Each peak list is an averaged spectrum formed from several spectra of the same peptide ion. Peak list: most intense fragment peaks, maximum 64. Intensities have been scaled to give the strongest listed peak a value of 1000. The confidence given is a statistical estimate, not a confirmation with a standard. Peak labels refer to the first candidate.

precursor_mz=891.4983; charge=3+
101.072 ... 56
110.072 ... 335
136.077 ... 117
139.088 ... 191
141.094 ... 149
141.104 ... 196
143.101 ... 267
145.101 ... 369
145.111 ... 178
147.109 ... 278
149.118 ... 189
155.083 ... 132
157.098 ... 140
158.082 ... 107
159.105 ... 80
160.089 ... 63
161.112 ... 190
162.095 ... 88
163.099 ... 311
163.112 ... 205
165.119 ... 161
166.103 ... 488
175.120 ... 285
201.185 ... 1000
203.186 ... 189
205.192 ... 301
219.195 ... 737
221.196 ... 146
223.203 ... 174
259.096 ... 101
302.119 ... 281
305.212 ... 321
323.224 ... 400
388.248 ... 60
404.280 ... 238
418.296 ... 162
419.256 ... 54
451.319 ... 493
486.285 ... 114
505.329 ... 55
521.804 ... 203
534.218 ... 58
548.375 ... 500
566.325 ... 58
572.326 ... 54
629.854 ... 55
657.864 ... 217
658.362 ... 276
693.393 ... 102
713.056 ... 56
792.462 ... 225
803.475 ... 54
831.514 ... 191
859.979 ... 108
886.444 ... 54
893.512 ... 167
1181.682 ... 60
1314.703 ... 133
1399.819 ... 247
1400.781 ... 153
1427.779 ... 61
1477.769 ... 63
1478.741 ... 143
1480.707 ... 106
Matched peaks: 305.21 whole tag | 451.32 y1 | 486.29 b7++ | 521.80 b8++ | 548.38 y2 | 566.33 y7-NH3++ | 572.33 b9++ | 657.86 b12++ | 658.36 b12++ isotope | 803.48 b5 | 831.51 y4 | 1314.70 b12 | 1399.82 a13 | 1427.78 b13
Sequences that fit: {"[+304.2054]-RAEAAPAATGGGIPGM[+15.9949]LPWPK[+304.2054]": "90%"}
Elemental formula: C106[13C]14H194N32[15N]2O32S; Calculated mass: 2671.4730 Da; Share of listed intensity explained: 23%; Bond coverage: 9 of 20; From protein: Dihydrolipoyllysine-residue acetyltransferase component of pyruvate dehydrogenase complex (aceF, P06959)

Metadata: The biological source of the sample is Escherichia coli. The peptide ions were fragmented by HCD.